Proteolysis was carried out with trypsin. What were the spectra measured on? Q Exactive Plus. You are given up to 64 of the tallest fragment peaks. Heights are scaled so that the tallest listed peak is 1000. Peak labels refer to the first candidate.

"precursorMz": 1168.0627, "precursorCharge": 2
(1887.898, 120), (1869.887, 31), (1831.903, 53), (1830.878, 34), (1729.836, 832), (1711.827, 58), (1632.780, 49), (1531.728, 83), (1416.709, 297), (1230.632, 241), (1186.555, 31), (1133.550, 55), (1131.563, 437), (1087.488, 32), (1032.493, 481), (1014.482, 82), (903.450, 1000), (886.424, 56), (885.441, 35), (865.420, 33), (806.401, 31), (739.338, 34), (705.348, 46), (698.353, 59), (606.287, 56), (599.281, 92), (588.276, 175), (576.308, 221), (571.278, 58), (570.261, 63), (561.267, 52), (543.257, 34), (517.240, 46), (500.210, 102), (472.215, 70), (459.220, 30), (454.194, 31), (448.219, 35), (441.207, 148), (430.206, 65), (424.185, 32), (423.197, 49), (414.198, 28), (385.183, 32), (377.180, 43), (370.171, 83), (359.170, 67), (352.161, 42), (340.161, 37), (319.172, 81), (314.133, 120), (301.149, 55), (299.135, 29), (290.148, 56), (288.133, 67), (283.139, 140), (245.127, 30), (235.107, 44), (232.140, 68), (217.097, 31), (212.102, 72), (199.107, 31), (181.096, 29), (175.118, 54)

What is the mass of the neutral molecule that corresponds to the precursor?
The expression (m/z − 1.00728) × 2 evaluates to 2334.111 Da.

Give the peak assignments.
[(175.118, "y1 +R"), (232.140, "y2 +G"), (319.172, "y3 +S"), (576.308, "y6 +GSL"), (705.348, "y7 +E"), (806.401, "y8 +T"), (903.450, "y9 +P"), (1032.493, "y10 +E"), (1131.563, "y11 +V"), (1230.632, "y12 +V"), (1416.709, "y13 +W"), (1531.728, "y14 +D"), (1632.780, "y15 +T"), (1729.836, "y16 +P"), (865.420, "y16^2"), (1830.878, "y17 +T"), (1887.898, "y18 +G"), (290.148, "b3 +AAF"), (377.180, "b4 +S"), (448.219, "b5 +A"), (606.287, "b7 +GT"), (885.441, "y9-18"), (886.424, "y9-17"), (1014.482, "y10-18"), (1711.827, "y16-18"), (1869.887, "y18-18"), (359.170, "b4-18"), (430.206, "b5-18"), (588.276, "b7-18"), (1087.488, "b11-18"), (1186.555, "b12-18"), (181.096, "internal TP-18"), (199.107, "internal TP"), (217.097, "internal FS-18"), (235.107, "internal FS"), (314.133, "internal PTD"), (500.210, "internal PTDW"), (599.281, "internal PTDWV"), (698.353, "internal PTDWVV")]

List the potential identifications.
AAFSAGTPTDWVVEPTEGSLSGR
Estimated confidence: near certain
Next best: -

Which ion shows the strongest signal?
m/z 903.450, ion y9, the last 9 residues (PTEGSLSGR), charge 1+.